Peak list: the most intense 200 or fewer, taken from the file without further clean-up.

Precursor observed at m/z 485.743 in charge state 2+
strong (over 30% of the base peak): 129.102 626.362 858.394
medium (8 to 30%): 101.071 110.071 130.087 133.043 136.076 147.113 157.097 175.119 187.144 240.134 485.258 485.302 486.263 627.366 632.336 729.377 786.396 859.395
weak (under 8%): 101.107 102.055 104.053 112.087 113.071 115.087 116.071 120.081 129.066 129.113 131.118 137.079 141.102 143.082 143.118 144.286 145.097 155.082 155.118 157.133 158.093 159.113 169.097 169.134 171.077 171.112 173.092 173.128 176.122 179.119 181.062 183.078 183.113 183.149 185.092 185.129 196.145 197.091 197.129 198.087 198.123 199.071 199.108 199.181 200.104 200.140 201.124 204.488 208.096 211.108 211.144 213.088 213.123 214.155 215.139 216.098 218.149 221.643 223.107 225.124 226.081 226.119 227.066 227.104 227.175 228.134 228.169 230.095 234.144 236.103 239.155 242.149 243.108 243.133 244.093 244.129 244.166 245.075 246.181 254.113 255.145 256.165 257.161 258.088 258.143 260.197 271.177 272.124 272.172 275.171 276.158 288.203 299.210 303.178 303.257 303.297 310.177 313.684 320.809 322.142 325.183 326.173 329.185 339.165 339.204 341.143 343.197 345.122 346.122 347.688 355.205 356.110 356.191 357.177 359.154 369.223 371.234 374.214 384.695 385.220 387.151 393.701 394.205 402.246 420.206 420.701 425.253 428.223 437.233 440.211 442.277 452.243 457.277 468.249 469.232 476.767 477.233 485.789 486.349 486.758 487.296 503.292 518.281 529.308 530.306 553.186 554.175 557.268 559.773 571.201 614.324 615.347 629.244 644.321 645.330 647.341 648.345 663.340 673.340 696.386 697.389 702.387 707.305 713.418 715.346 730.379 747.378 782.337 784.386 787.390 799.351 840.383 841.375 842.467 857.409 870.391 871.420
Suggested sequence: SPC[Carbamidomethyl]PSPGIR, 99%
Modifications: carbamidomethylation on C3; Formula: C40H67N13O13S; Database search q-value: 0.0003; Protein's organism: Homo sapiens; Measured neutral mass: 969.471 Da; Order not shown by the fragments: S1-P2, P6-G7
Peak assignments:
  626.362 y6
  175.119 y1
  133.043 C(cam) immonium
  786.396 y7
  157.097 a2
  627.366 y6 isotope
  345.122 b3
  185.092 b2
  477.233 prec-NH3(2+)
  288.203 y2
  442.277 y4
  158.093 y1-NH3
  112.087 R-NH3 immonium
  529.308 y5
  339.165 internal PSPG
  393.701 y7(2+)
  271.177 y2-NH3
  425.253 y4-NH3
  530.306 y5 isotope
  313.684 y6(2+)
  394.205 y7(2+) isotope
  384.695 y7-H2O(2+)
  176.122 y1 isotope
  221.643 y4(2+)
  129.113 R immonium

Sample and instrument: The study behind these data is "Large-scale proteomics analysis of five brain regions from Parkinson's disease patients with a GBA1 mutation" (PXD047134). The sample under study is from Homo sapiens. The sample: material: brain tissue; clinical group: idiopathic Parkinson's disease. Digest: trypsin. Note that the data were acquired on Q Exactive HF with HCD fragmentation.